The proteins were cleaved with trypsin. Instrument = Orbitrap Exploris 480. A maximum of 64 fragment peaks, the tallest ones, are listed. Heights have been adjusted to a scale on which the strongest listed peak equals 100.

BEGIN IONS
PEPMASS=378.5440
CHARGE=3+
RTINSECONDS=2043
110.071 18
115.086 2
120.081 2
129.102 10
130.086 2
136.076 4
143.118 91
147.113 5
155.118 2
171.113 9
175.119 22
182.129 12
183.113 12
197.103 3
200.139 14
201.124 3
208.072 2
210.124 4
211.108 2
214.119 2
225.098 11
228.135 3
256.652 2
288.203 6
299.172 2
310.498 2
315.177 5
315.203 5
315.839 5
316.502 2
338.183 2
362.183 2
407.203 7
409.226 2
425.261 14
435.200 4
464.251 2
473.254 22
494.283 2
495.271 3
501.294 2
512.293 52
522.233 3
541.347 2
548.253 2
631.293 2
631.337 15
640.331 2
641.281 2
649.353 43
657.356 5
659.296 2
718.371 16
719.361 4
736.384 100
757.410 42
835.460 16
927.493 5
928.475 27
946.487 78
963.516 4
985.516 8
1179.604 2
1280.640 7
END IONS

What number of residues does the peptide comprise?
The peptide has 10 residues.

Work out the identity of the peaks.
y1 = 175.119 | y2 = 288.203 | y3 = 425.261 | y4 = 512.293 | y4^2 = 256.652 | y5 = 649.353 | y6 = 736.384 | y7 = 835.460 | y8 = 963.516 | b2 = 171.113 | b3 = 299.172 | y4-H2O = 494.283 | y4-NH3 = 495.271 | y5-H2O = 631.337 | y6-H2O = 718.371 | y6-NH3 = 719.361 | y7-H2O^2 = 409.226 | y8-NH3 = 946.487 | y8-H2O^2 = 473.254 | a2 = 143.118 | SH-CO internal = 197.103 | QV-CO internal = 200.139 | SH internal = 225.098 | QV internal = 228.135 | SHI internal = 338.183 | imm(H) = 110.071

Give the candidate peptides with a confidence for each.
GIQVSHSHIR
Confidence in the match: 99%